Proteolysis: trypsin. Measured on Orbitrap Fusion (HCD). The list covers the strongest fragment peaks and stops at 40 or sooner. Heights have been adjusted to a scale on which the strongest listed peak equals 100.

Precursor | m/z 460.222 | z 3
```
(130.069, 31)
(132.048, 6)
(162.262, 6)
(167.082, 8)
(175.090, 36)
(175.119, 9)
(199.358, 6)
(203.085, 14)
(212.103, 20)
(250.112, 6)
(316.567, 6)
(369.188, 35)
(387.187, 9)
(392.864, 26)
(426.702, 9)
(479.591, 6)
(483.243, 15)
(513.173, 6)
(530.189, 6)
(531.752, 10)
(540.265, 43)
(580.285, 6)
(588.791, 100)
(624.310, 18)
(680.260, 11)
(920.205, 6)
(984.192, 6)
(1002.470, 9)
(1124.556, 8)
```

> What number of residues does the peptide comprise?
12 residues in total.

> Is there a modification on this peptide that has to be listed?
No modifications to list.

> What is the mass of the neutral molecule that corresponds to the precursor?
1377.644 Da, obtained as 3 × (m/z − 1.00728).

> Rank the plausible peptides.
MAPNLDSFGRDR - 99%

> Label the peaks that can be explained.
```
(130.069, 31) n/a
(132.048, 6) n/a
(162.262, 6) n/a
(167.082, 8) n/a
(175.090, 36) a(2)
(175.119, 9) y(1)
(199.358, 6) n/a
(203.085, 14) b(2)
(212.103, 20) internal PN
(250.112, 6) n/a
(316.567, 6) n/a
(369.188, 35) y(6)^2
(387.187, 9) n/a
(392.864, 26) y(10)^3
(426.702, 9) y(7)^2
(479.591, 6) n/a
(483.243, 15) y(8)^2
(513.173, 6) n/a
(530.189, 6) n/a
(531.752, 10) y(9)-NH3^2
(540.265, 43) y(9)^2
(580.285, 6) n/a
(588.791, 100) y(10)^2
(624.310, 18) y(11)^2
(680.260, 11) n/a
(920.205, 6) n/a
(984.192, 6) n/a
(1002.470, 9) n/a
(1124.556, 8) n/a
```